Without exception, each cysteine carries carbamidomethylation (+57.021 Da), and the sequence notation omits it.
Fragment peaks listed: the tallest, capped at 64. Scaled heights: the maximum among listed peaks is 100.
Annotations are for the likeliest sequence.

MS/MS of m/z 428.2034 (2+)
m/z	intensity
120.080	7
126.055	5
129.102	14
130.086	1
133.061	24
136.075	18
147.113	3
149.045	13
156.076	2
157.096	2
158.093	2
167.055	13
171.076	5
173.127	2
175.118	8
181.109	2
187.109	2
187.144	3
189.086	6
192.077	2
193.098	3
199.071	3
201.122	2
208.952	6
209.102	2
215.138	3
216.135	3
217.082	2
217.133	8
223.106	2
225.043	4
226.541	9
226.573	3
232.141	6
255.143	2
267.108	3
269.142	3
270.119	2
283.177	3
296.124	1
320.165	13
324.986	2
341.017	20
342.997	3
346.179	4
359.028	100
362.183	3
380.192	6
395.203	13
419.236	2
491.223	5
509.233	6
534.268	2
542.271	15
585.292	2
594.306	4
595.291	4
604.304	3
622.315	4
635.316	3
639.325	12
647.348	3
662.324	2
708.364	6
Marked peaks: y1 (175.118) | y2 (232.141) | y3 (395.203) | y4 (542.271) | y5 (639.325) | y5++ (320.165) | b2 (217.082) | y1-NH3 (158.093) | b2-H2O (199.071) | b3-H2O (296.124) | a2 (189.086) | imm. F (120.080) | imm. Y (136.075)
Candidates, best first:
1. ESPFYGR | near certain
Mods: none; Bond coverage: 5 of 6; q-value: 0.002; Protein match: Polyamine aminopropyltransferase (speE, A0ABX5QSI4); Taxon: Fervidobacterium changbaicum; Measured neutral mass: 854.392 Da; Termini: one end was not made by the enzyme

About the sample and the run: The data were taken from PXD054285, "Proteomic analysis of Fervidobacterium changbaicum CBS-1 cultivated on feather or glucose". Derived from Fervidobacterium changbaicum. Enzyme used for proteolysis: trypsin. The mass spectrometer used for acquisition was Orbitrap Exploris 480.